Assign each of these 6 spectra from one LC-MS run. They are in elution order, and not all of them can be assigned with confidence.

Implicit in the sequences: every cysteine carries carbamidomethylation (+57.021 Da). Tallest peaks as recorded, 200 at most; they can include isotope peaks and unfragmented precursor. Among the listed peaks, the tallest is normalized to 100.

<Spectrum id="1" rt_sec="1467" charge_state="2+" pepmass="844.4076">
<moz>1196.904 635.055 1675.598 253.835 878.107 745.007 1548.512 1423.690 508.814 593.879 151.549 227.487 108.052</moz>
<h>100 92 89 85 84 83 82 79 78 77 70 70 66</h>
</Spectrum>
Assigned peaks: 1423.69 (y12)
Top hit: YTLDDLYPMMNALK
Posterior probability: 45%
Alternative assignments: something else - 55%

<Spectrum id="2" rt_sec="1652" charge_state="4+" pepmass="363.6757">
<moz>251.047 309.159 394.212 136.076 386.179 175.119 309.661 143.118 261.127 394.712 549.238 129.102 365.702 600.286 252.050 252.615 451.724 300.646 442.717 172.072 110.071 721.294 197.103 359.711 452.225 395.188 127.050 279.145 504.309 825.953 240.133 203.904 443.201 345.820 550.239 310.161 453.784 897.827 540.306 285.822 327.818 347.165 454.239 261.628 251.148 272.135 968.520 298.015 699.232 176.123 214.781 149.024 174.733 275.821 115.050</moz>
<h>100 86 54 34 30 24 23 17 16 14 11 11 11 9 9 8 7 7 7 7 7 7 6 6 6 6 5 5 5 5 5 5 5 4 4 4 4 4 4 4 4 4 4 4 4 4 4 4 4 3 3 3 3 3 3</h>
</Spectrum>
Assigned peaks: none
Top hit: no confident match

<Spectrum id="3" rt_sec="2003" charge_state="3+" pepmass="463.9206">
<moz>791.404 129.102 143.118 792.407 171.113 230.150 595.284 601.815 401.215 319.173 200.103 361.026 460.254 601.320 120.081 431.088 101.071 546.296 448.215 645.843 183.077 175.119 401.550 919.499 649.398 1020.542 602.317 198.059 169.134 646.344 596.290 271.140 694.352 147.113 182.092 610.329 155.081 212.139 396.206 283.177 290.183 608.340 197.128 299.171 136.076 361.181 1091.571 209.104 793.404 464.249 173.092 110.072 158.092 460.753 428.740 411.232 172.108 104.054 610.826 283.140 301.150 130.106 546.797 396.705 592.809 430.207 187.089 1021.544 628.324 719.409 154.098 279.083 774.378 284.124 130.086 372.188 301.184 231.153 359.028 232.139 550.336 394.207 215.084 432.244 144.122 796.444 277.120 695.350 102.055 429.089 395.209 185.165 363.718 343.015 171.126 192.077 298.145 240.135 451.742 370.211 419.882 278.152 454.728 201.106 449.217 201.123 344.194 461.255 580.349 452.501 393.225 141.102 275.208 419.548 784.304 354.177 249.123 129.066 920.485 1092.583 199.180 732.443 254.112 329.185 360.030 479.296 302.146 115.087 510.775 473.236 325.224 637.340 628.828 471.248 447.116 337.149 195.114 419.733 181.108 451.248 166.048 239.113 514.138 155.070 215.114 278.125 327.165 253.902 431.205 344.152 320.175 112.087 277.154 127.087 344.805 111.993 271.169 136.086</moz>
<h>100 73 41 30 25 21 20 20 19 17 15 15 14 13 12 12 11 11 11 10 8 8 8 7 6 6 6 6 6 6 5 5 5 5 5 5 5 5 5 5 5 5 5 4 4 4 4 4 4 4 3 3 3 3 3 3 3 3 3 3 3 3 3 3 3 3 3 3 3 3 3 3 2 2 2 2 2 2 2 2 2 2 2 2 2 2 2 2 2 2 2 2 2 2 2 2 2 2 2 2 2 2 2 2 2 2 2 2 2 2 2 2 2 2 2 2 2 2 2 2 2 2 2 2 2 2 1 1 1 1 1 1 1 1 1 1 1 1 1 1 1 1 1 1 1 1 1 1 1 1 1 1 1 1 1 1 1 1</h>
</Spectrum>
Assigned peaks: none
Top hit: not identified

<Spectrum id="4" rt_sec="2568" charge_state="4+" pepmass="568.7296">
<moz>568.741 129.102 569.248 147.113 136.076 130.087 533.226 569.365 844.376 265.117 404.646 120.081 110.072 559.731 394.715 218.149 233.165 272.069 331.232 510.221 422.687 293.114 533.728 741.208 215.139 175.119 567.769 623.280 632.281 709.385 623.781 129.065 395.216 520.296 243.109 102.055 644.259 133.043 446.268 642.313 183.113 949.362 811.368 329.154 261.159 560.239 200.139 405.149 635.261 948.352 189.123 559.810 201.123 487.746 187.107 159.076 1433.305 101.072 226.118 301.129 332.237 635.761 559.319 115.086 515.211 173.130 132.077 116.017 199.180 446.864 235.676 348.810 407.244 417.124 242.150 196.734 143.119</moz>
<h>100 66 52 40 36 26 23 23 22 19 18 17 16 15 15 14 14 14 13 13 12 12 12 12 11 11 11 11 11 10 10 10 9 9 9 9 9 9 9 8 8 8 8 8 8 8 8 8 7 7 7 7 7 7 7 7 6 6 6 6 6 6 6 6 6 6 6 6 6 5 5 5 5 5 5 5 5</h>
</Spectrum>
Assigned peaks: none
Top hit: no confident match

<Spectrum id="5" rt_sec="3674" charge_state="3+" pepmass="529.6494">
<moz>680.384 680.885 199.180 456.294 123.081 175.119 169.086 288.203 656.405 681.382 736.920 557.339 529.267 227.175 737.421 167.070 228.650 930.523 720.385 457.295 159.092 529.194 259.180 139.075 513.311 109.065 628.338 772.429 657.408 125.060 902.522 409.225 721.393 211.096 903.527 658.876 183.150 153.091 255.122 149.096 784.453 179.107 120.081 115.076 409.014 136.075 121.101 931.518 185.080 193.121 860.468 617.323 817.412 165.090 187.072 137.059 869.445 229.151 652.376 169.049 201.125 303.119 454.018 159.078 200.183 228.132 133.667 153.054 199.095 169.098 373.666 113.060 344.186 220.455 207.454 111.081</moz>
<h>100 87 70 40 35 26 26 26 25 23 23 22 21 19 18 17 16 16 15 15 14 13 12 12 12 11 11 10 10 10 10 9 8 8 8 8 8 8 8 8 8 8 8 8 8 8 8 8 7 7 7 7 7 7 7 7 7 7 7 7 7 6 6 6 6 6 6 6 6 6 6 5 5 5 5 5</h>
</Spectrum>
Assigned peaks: none
Top hit: unidentified

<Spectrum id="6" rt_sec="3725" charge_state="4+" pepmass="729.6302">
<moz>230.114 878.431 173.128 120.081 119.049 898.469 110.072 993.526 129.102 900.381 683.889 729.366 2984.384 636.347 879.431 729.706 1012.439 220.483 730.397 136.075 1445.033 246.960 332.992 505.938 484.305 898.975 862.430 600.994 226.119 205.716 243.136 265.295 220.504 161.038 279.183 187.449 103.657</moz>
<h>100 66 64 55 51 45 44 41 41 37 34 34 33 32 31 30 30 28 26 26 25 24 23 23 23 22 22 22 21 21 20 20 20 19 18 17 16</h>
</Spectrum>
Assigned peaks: none
Top hit: no peptide assigned

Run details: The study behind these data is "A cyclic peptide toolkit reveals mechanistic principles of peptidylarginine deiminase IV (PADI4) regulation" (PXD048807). organism=Mus musculus. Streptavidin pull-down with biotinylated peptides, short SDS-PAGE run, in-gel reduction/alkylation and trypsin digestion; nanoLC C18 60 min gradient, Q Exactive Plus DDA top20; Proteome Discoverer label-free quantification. Recorded for this sample: strain: E14 mouse embryonic stem cells; material: cell lysate; genotype: stable expression of human PADI4; extract: cyclic peptide pull-down. Protease for the digest: trypsin. The method of fragmentation was HCD.